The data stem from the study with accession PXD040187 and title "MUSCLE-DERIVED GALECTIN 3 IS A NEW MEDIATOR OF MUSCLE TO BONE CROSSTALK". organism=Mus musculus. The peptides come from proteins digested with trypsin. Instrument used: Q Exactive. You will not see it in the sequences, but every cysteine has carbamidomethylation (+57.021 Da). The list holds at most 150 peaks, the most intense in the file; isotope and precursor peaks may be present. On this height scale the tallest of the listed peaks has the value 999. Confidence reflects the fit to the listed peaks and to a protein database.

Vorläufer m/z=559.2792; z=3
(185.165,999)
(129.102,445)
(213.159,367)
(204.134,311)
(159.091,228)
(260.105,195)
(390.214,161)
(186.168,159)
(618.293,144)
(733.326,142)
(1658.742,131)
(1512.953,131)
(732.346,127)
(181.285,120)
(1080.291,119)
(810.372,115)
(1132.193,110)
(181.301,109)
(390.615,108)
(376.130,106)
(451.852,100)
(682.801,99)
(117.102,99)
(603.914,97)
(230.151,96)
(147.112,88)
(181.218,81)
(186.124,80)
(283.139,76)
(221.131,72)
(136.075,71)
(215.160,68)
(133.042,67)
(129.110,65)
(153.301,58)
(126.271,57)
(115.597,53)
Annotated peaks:
mz,ion
147.112,y1 +K
204.134,y2 +G
390.214,y3 +W
618.293,y5 +NN
733.326,y6 +D
682.801,y11++
732.346,y12++ +V
213.159,b2 +VI
129.102,y1-H2O
186.124,y2-H2O
185.165,a2
230.151,TK internal
260.105,VC internal
376.130,CNT internal
133.042,immonium C(cam)
159.091,immonium W
186.168,a2 13C
Best hit: VIVCNTKQDNNWGK (99%)
Formula: C71H114N22O23S
Mass error: +0.6 ppm
Cleavages seen: 7 of 13
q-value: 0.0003
Protein: Galectin-3 (Lgals3, P16110)
Position in protein: 184-197